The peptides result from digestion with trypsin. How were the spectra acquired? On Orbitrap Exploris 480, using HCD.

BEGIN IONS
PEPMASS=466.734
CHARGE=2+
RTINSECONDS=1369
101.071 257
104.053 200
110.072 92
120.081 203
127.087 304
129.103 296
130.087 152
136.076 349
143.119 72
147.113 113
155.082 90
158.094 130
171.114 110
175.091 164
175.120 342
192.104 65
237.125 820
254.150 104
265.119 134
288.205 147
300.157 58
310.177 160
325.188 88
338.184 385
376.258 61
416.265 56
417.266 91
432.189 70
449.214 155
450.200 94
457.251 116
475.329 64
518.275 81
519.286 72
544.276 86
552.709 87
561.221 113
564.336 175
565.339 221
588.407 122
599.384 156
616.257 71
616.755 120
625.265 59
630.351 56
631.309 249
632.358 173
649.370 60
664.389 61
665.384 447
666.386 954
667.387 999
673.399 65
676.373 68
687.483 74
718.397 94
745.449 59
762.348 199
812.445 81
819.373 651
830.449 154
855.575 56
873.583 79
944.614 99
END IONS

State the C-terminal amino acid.
K, that is, lysine.

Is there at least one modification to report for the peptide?
No, none.

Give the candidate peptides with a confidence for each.
LGMSSFYK
Posterior probability: 99%
Close rivals: none

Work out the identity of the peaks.
147.113 [y1] | 310.177 [y2] | 457.251 [y3] | 544.276 [y4] | 631.309 [y5] | 762.348 [y6] | 819.373 [y7] | 171.114 [b2] | 129.103 [y1-H2O] | 130.087 [y1-NH3] | 143.119 [a2] | 104.053 [M immonium] | 120.081 [F immonium] | 136.076 [Y immonium]
Likely co-fragmented peptide: AMPGVASVVLVTKK [z=3] - 376.258 [y3] | 588.407 [y5] | 687.483 [y6] | 873.583 [y8] | 944.614 [y9]